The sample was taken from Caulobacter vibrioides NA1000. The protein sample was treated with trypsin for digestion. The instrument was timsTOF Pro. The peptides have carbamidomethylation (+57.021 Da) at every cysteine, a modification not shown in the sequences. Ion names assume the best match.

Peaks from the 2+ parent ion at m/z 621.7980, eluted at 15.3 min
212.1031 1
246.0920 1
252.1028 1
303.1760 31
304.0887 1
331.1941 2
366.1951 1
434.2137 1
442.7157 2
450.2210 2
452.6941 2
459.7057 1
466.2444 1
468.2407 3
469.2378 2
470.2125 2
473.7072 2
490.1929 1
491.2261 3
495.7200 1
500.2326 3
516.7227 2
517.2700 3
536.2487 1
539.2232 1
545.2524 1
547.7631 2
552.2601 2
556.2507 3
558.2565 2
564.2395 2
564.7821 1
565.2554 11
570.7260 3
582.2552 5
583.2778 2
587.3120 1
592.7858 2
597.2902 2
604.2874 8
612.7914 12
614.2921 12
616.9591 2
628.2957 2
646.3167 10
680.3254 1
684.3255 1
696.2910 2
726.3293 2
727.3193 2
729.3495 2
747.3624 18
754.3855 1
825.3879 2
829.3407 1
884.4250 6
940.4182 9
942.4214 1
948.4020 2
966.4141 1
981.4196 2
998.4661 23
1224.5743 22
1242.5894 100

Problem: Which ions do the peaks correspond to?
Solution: 303.1760 -> y2, 517.2700 -> y4, 646.3167 -> y5, 747.3624 -> y6, 884.4250 -> y7, 442.7157 -> y7 2+, 998.4661 -> y8, 565.2554 -> y9 2+, 597.2902 -> b5, 726.3293 -> b6, 825.3879 -> b7, 940.4182 -> b8, 628.2957 -> y5-H2O, 729.3495 -> y6-H2O, 491.2261 -> y8-NH3 2+, 556.2507 -> y9-H2O 2+, 612.7914 -> p-H2O 2+, 1242.5894 -> p

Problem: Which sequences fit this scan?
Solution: LMNHTEVDQR (firm)

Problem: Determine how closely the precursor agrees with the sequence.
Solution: The m/z should be 621.7984 in theory, so the error is -0.7 ppm.